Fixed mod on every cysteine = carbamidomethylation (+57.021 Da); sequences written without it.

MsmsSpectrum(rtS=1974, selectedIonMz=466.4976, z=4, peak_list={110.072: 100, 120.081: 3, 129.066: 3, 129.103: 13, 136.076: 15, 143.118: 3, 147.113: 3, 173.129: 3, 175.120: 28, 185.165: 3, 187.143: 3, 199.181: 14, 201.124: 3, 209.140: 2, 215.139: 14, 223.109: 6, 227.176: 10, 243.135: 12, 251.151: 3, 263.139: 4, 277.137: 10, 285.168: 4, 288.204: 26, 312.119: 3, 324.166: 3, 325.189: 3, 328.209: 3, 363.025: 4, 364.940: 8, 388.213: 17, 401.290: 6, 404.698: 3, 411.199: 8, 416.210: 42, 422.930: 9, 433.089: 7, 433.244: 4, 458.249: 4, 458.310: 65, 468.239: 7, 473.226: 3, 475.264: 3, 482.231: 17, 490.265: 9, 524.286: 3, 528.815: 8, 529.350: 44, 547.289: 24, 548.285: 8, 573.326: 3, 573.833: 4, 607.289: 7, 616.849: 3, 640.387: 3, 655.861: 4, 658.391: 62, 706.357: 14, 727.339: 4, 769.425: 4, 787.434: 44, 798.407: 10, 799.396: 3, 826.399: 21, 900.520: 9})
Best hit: RAGMHSSVHLEEAGILR
Match confidence: 0.99
Chemical formula: C78H131N27O24S
Theoretical neutral mass: 1861.9581 Da
Explained intensity: 75%
Backbone bonds with an ion: 13 of 16
Residues the ladder does not order: R1-G3
Matched peaks: 110.072 is immonium H | 129.066 is internal-AG | 175.120 is y1 | 199.181 is internal-IL-CO | 215.139 is internal-LE-CO | 227.176 is internal-IL | 243.135 is internal-LE | 251.151 is internal-HL | 277.137 is b5²⁺ | 285.168 is b3 | 288.204 is y2 | 324.166 is internal-SVH | 388.213 is a4 | 401.290 is y3 | 404.698 is b8-H2O²⁺ | 411.199 is internal-HSSV | 416.210 is b4 | 458.310 is y4 | 473.226 is b9-H2O²⁺ | 482.231 is b9²⁺ | 529.350 is y5 | 640.387 is y6-H2O | 655.861 is y12²⁺ | 658.391 is y6 | 727.339 is b7 | 769.425 is y7-H2O | 787.434 is y7 | 798.407 is a8 | 826.399 is b8 | 900.520 is y8

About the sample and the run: The material is from Homo sapiens. Which fragmentation method? HCD.